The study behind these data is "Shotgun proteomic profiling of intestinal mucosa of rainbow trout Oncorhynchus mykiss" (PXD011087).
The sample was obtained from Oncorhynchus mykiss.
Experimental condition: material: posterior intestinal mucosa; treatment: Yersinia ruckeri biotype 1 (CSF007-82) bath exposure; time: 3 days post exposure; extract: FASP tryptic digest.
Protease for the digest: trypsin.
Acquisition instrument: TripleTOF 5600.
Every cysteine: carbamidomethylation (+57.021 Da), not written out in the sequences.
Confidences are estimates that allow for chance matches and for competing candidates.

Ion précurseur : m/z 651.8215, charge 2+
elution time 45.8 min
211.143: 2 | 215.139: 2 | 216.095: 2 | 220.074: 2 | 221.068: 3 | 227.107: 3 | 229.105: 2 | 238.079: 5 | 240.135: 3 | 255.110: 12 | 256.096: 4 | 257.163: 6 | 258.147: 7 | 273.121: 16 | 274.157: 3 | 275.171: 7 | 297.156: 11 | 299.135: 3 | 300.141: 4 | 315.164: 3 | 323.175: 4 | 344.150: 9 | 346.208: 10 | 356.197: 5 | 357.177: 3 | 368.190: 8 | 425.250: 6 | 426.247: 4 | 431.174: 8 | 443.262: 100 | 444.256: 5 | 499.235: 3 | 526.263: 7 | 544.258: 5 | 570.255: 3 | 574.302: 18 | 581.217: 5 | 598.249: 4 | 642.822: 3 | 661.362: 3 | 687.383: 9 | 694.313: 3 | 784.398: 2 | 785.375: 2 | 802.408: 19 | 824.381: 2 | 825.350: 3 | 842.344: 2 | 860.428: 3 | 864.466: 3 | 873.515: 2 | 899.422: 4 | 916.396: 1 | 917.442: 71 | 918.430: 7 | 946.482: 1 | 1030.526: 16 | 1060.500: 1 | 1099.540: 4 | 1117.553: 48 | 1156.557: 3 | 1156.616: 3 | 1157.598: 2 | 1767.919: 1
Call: GQSIDDLMPAQK, almost certain, 99%
Modified residues: none | Elemental formula: C54H91N15O20S | Mass error: -0.1 ppm | Observed mass: 1301.628 Da
Labelled peaks:
mz,ion
255.110,b(3)-H2O
256.096,b(3)-NH3
257.163,y(2)-H2O
258.147,y(2)-NH3
273.121,b(3)
275.171,y(2)
297.156,int PAQ
346.208,y(3)
368.190,b(4)-H2O
425.250,y(4)-H2O
431.174,int SIDD
443.262,y(4)
574.302,y(5)
598.249,b(6)-H2O
642.822,precursor-H2O²⁺
687.383,y(6)
784.398,y(7)-H2O
785.375,y(7)-NH3
802.408,y(7)
899.422,y(8)-H2O
917.442,y(8)
1030.526,y(9)
1099.540,y(10)-H2O
1117.553,y(10)